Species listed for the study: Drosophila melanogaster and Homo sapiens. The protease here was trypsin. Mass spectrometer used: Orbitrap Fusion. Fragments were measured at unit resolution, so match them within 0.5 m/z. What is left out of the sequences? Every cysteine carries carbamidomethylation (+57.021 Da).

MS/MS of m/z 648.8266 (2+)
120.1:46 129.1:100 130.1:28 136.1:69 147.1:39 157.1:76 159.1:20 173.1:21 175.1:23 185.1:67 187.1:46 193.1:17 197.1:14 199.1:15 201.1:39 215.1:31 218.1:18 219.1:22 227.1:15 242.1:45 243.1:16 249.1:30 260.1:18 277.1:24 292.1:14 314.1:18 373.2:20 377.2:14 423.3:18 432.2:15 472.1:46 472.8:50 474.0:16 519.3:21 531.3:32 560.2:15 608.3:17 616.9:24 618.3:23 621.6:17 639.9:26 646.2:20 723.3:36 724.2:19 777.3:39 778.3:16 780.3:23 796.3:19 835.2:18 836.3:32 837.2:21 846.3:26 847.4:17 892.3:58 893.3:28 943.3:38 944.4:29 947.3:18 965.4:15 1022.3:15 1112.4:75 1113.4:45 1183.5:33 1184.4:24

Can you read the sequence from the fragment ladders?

A precursor at m/z 648.8266 with charge 2+ means a neutral mass of 1295.639 Da.

y-ion series, C-terminus onward, starting at 19.018 (water plus a proton):
y1 147.1: +128.1 = K/Q
y2 260.1: +113.0 = L/I
y3 373.2: +113.1 = L/I
y5 531.3: +158.1 = a mass that would fit A + S, or G + T
y6 646.2: +114.9 = D
y7 777.3: +131.1 = M
y8 892.3: +115.0 = D
y10 1112.4: +220.1 = a mass that would fit G + Y
y11 1183.5: +71.1 = A
Step from the final y ion to the whole peptide (MH+): 113.1 = L/I

What the steps support is LA<gap 220.1>DMD<gap 158.1>LL(K/Q); they leave the rest open. L is written for L/I.

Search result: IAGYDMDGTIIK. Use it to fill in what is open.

GY weighs 220.085, for the gap of 220.1.
GT weighs 158.069, for the gap of 158.1.
Calculated mass 1295.643 Da; observed 1295.639 Da.

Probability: 99%
Assigned peaks: 129.1 is y(1)-H2O, 157.1 is a(2), 1112.4 is y(10), 136.1 is imm Y, 185.1 is b(2), 892.3 is y(8), 1113.4 is y(10) iso1, 242.1 is b(3) or y(2)-H2O, 777.3 is y(7), 147.1 is y(1), 1183.5 is y(11), 531.3 is y(5), 893.3 is y(8) iso1, 639.9 is precursor-H2O²⁺, 1184.4 is y(11) iso1, 373.2 is y(3), 646.2 is y(6), 260.1 is y(2), 778.3 is y(7) iso1, 377.2 is a(4)